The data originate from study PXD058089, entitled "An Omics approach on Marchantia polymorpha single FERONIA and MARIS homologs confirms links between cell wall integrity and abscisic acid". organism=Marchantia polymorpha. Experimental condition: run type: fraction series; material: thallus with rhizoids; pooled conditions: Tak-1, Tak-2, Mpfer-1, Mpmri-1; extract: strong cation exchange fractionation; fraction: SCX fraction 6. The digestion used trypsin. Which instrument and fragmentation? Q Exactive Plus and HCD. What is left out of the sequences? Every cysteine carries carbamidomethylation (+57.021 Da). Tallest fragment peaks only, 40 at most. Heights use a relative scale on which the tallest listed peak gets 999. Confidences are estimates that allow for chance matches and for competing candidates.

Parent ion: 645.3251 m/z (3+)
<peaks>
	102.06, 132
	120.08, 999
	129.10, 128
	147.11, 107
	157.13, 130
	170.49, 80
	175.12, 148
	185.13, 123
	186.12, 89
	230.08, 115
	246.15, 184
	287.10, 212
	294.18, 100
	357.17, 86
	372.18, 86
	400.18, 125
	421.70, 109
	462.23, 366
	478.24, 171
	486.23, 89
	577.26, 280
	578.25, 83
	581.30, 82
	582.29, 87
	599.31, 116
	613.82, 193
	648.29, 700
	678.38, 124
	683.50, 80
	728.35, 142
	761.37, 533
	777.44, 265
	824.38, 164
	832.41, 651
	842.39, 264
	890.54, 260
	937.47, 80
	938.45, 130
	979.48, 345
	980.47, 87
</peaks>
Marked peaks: {"y1 +R": 175.12, "y2 +A": 246.15, "y4 +SE": 462.23, "y5 +D": 577.26, "y6 +A": 648.29, "y7 +I": 761.37, "y8 +A": 832.41, "y9 +F": 979.48, "b5": 486.23, "b6 +L": 599.31, "b7 +E": 728.35, "b8 +N": 842.39, "y7-H2O++": 372.18, "b6-H2O": 581.30, "b6-NH3": 582.29, "b8-H2O": 824.38, "b9-H2O": 937.47, "b9-NH3": 938.45, "int(AL-CO)": 157.13, "int(AL)": 185.13, "int(LEN)": 357.17, "imm(E)": 102.06, "imm(F)": 120.08}
Call: QQSAALENLFAIADSEAR
Confidence: 0.99
PTMs: none
Monoisotopic mass: 1932.9541 Da
Precursor mass error: -0.3 ppm
Intensity explained: 72%
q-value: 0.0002
Order not shown by the fragments: Q1-A5, S15-E16